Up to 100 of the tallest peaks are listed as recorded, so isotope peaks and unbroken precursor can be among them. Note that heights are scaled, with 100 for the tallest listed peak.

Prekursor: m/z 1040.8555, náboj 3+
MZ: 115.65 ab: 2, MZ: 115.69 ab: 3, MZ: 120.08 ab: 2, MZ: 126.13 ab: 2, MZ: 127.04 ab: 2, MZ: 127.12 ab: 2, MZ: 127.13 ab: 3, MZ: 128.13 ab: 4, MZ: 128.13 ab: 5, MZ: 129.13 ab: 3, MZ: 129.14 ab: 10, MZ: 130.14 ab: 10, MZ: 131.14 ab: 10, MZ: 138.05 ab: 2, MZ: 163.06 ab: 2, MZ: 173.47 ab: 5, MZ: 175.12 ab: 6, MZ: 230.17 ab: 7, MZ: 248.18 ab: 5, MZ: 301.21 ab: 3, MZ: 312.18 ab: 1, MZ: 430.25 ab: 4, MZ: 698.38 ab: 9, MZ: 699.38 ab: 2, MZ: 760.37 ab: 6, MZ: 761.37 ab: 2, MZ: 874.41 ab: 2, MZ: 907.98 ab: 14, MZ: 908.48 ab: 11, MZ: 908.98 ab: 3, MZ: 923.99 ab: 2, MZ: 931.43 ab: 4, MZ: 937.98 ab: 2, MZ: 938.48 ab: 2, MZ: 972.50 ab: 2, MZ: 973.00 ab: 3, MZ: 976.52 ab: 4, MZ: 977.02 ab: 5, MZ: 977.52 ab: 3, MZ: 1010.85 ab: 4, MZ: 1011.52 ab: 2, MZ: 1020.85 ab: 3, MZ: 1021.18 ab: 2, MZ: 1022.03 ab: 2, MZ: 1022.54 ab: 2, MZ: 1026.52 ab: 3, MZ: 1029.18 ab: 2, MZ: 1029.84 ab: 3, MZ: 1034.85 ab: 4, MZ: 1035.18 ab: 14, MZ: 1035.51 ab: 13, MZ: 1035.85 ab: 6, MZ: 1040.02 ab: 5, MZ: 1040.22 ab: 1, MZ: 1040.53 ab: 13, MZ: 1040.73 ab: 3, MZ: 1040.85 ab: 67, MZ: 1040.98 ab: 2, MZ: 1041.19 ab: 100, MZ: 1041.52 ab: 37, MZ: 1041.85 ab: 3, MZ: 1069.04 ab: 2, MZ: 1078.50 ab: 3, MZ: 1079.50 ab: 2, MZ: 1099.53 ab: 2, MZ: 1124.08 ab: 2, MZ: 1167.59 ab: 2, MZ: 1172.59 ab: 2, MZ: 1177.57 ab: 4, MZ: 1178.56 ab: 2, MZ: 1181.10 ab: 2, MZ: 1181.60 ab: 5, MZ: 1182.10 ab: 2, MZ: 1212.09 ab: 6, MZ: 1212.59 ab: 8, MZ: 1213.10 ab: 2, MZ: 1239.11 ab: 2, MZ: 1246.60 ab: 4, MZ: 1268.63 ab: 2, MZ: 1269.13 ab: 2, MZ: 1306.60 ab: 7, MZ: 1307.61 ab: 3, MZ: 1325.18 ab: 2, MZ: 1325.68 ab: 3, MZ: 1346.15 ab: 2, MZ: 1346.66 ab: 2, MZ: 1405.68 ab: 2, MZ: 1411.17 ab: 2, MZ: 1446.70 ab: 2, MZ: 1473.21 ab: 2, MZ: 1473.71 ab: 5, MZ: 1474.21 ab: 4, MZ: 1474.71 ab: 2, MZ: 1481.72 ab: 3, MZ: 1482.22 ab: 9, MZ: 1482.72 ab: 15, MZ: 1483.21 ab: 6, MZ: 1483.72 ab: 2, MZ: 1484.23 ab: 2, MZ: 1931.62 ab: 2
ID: [TMT6plex]-AENTDNGFVEPNK[TMT6plex]FNTADIIC[Carbamidomethyl]HR
Confidence: 99%
PTMs: a TMT 6/10/11-plex tag on the N-terminus, a TMT 6/10/11-plex tag on K13 and carbamidomethylation on C21; Molecular formula: C129[13C]8H212N36[15N]2O43S; Mass error: -1.7 ppm; Matched intensity: 78%; Backbone bonds with an ion: 15 of 22; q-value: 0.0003; Protein match: lytic cellulose monooxygenase (C4-dehydrogenating) (CTHT_0025030, G0S5P8); Residues: 58-80; Taxon: Chaetomium thermophilum
Identified fragments: 175.12 -> y1, 312.18 -> y2, 698.38 -> y5, 1099.53 -> y9, 1246.60 -> y10, 907.98 -> y13(2+), 972.50 -> y14(2+), 1022.03 -> y15(2+), 1124.08 -> y17(2+), 1181.10 -> y18(2+), 1346.15 -> y21(2+), 301.21 -> b1, 430.25 -> b2, 760.37 -> b5, 874.41 -> b6, 931.43 -> b7, 1078.50 -> b8, 1177.57 -> b9, 1306.60 -> b10, 937.98 -> b13(2+), 1011.52 -> b14(2+), 1212.09 -> b18(2+), 1268.63 -> b19(2+), 1325.18 -> b20(2+), 1473.71 -> b22(2+), 1172.59 -> y18-NH3(2+), 1034.85 -> p-H2O(3+), 1035.18 -> p-NH3(3+), 1040.85 -> p(3+), 120.08 -> immonium F, 230.17 -> whole tag, 126.13 -> tag reporter, 127.12 -> tag reporter, 127.13 -> tag reporter, 128.13 -> tag reporter, 128.13 -> tag reporter, 129.13 -> tag reporter, 129.14 -> tag reporter, 130.14 -> tag reporter, 131.14 -> tag reporter, 699.38 -> y5 M+1, 761.37 -> b5 M+1, 908.48 -> y13(2+) M+1, 908.98 -> y13(2+) M+2, 938.48 -> b13(2+) M+1, 973.00 -> y14(2+) M+1, 1022.54 -> y15(2+) M+1, 1035.51 -> p-NH3(3+) M+1, 1035.85 -> p-NH3(3+) M+2, 1041.19 -> p(3+) M+1, 1041.52 -> p(3+) M+2, 1041.85 -> p(3+) M+3, 1079.50 -> b8 M+1, 1178.56 -> b9 M+1, 1181.60 -> y18(2+) M+1, 1182.10 -> y18(2+) M+2, 1212.59 -> b18(2+) M+1, 1213.10 -> b18(2+) M+2, 1269.13 -> b19(2+) M+1, 1307.61 -> b10 M+1, 1325.68 -> b20(2+) M+1, 1346.66 -> y21(2+) M+1, 1474.21 -> b22(2+) M+1, 1474.71 -> b22(2+) M+2

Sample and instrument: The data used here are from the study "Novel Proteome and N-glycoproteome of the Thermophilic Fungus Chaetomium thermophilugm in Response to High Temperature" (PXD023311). Sample: Thermochaetoides thermophila. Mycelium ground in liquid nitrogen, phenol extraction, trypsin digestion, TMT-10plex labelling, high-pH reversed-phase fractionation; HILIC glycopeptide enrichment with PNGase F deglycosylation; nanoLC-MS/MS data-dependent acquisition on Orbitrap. Sample details: strain: CGMCC 3.17990; material: mycelium; medium: CCM medium; time: 3 days growth; temperature: 30, 50 and 55 °C mixed in one TMT set; fraction: 17. The digestion used trypsin. For these measurements the instrument was Q Exactive Plus and fragmentation was done by HCD.